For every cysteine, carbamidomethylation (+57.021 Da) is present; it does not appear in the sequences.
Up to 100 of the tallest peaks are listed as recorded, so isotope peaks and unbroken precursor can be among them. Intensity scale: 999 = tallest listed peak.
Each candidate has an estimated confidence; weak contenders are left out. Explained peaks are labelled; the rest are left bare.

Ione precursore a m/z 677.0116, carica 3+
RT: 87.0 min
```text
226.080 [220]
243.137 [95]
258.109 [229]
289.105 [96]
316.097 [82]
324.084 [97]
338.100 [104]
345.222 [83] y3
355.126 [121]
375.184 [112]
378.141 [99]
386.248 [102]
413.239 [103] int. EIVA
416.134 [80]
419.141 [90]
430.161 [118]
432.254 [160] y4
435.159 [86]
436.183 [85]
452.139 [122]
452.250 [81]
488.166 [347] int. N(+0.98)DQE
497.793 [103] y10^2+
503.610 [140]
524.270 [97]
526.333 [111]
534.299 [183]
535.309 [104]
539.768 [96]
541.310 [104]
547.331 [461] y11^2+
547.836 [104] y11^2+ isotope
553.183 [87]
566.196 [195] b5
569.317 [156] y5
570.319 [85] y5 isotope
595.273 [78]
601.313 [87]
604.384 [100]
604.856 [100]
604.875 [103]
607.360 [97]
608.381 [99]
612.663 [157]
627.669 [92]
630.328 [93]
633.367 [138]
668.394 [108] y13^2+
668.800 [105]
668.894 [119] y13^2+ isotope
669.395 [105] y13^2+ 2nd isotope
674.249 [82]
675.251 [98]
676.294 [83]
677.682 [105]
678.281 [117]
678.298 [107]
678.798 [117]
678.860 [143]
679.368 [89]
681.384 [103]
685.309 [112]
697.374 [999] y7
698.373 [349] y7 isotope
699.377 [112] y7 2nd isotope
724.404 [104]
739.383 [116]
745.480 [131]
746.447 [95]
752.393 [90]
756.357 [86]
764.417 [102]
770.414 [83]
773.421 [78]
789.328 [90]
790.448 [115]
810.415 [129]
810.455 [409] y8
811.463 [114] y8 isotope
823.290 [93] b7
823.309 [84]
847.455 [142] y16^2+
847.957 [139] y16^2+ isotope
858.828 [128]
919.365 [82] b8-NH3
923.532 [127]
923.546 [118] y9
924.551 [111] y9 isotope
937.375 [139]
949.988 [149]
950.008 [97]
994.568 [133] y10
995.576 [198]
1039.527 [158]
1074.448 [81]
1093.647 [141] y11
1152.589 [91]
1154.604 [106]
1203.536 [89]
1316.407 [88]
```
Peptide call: MGFN(+0.98)DQEIVALIGAHSLGR
Certainty: more likely than not, 80%
Not ruled out: MGFNDQ(+0.98)EIVALIGAHSLGR (less likely, 15%)
The site of the modification is ambiguous.
Observed mass: 2028.013 Da

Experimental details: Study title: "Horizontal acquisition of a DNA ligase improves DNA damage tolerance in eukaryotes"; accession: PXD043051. Source species: Adineta vaga. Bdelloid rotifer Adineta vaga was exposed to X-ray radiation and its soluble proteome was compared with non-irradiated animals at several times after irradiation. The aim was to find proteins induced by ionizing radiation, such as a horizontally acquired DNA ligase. Conditions of this sample: material: whole animal soluble protein extract. Protease for the digest: trypsin. Measurements were performed with timsTOF Pro as the instrument.